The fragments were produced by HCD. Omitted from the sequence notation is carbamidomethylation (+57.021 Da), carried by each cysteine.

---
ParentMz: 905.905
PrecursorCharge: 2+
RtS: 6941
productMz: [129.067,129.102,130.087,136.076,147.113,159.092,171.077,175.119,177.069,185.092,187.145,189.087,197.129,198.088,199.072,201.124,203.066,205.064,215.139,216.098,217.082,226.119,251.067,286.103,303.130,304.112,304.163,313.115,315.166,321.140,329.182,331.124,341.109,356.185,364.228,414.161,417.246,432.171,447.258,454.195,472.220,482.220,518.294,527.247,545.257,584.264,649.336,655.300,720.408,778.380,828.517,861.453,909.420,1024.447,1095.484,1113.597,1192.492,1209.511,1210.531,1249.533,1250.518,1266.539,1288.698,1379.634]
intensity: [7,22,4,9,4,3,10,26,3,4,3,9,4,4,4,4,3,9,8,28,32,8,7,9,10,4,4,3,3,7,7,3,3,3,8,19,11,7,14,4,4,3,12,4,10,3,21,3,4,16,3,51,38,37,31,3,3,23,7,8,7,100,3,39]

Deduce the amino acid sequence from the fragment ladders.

In neutral form, the 2+ precursor at m/z 905.905 has a mass of 1809.795 Da.

y series (read from the C-terminus; start 19.018, water plus a proton):
y1 175.119: +156.101 = R
y2 304.163: +129.044 = E
y3 417.246: +113.083 = L/I
y4 518.294: +101.048 = T
y5 649.336: +131.042 = M
y6 778.380: +129.044 = E
y7 909.420: +131.040 = M
y8 1024.447: +115.027 = D
y9 1095.484: +71.037 = A
y11 1266.539: +171.055 = a gap consistent with G + N
y12 1379.634: +113.095 = L/I
Step from the final y ion to the whole peptide (MH+): 431.17 = a gap of unknown composition

Series: b; read from: N-terminus; start: a proton (1.007):
b2 217.082: +216.075 = a gap consistent with D + T, or E + S
b3 304.112: +87.030 = S
b4 432.171: +128.059 = Q
b5 545.257: +113.086 = L/I

Reading, N- to C-terminus: [216.075]SQL[171.055]ADMEMTLER (unresolved stretches are given as masses). Each L may be isoleucine.

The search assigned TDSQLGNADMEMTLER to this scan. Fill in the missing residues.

TD weighs 216.075, for the gap of 216.075.
GN weighs 171.064, for the gap of 171.055.
The whole peptide comes to 1809.787 Da, against 1809.795 measured.

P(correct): 0.99
Assigned peaks: 175.12 -> y1; 304.16 -> y2; 417.25 -> y3; 518.29 -> y4; 649.34 -> y5; 778.38 -> y6; 909.42 -> y7; 1024.45 -> y8; 1095.48 -> y9; 1266.54 -> y11; 1379.63 -> y12; 217.08 -> b2; 304.11 -> b3; 432.17 -> b4; 545.26 -> b5; 1192.49 -> y10-17; 199.07 -> b2-18; 286.10 -> b3-18; 414.16 -> b4-18; 527.25 -> b5-18; 584.26 -> b6-18; 189.09 -> a2; 187.15 -> internal TL-28; 197.13 -> internal TL-18; 198.09 -> internal SQ-18; 203.07 -> internal DS; 215.14 -> internal TL; 216.10 -> internal SQ; 313.12 -> internal DSQ-18; 329.18 -> internal SQL; 331.12 -> internal DSQ